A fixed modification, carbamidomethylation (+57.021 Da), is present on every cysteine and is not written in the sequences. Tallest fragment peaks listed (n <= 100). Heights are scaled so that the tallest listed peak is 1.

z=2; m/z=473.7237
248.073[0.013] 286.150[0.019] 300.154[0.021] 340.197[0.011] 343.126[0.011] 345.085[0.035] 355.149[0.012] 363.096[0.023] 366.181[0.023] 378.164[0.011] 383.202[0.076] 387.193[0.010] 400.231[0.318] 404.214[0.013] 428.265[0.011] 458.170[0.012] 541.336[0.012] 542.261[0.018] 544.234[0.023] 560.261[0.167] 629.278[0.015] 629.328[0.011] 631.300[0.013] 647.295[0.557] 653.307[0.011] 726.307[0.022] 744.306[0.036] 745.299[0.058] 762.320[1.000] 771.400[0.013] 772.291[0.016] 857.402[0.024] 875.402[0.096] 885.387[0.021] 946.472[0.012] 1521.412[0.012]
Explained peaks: y3 at 400.23; y4 at 560.26; y5 at 647.30; y6 at 762.32; y7 at 875.40; b3 at 300.15; b4 at 387.19; y2-NH3 at 286.15; y3-NH3 at 383.20; y5-H2O at 629.28; y6-H2O at 744.31; y6-NH3 at 745.30; y7-H2O at 857.40; int DSC-H2O at 345.09; int DSC at 363.10
Potential peptides:
* ALDSCPQR | 99%
PTMs: only the fixed ones; Chemical formula: C37H63N13O14S; Theoretical neutral mass: 945.4338 Da; Mass error: -1.0 ppm; Intensity explained: 89%; Bonds covered: 5 of 7; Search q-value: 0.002; Source protein: Small ribosomal subunit protein uS12 (rpsL, A5FMY5); Position in protein: 23-30; Organism: Flavobacterium johnsoniae; Stretches of unproven order: P6-R8

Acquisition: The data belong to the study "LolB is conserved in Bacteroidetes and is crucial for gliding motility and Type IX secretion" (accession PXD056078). Species sampled: Flavobacterium johnsoniae. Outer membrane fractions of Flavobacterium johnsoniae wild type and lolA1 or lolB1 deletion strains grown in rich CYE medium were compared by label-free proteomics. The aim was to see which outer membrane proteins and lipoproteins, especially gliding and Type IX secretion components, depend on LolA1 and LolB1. Cleavage enzyme: trypsin. Measured on timsTOF Pro.